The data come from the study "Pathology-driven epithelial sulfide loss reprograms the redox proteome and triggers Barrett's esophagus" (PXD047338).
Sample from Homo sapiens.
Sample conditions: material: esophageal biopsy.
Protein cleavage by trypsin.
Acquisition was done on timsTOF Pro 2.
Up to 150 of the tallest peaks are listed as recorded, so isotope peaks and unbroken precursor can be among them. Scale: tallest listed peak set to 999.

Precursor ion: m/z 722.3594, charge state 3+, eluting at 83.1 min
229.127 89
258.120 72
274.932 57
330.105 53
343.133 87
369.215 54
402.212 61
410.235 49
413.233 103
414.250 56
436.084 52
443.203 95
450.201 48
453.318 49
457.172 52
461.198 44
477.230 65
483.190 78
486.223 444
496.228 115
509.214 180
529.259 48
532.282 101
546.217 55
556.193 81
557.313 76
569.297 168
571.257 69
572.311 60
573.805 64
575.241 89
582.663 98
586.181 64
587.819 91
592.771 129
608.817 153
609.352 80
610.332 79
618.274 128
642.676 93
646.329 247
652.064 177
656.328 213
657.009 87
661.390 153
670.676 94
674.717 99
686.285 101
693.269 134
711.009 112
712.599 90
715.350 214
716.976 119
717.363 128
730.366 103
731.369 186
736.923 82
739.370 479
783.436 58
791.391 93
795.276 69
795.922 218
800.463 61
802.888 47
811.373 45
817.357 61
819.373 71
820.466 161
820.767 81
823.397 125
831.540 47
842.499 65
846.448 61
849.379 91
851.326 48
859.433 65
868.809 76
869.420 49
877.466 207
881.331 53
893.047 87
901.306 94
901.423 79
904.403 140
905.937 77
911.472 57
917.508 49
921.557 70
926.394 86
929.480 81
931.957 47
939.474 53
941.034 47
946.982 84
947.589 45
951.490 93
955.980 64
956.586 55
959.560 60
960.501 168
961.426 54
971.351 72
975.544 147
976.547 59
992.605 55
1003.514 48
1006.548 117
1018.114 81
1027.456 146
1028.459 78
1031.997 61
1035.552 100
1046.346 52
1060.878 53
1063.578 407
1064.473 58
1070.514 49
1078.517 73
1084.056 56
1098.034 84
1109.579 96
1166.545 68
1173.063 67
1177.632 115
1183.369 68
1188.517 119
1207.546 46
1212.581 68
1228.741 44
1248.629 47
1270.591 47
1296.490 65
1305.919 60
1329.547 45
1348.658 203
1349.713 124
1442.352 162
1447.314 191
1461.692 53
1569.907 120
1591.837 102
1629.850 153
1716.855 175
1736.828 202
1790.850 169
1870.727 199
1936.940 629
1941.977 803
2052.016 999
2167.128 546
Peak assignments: no ion series assigned
Rank 1: no confident match
Observed mass: 2164.056 Da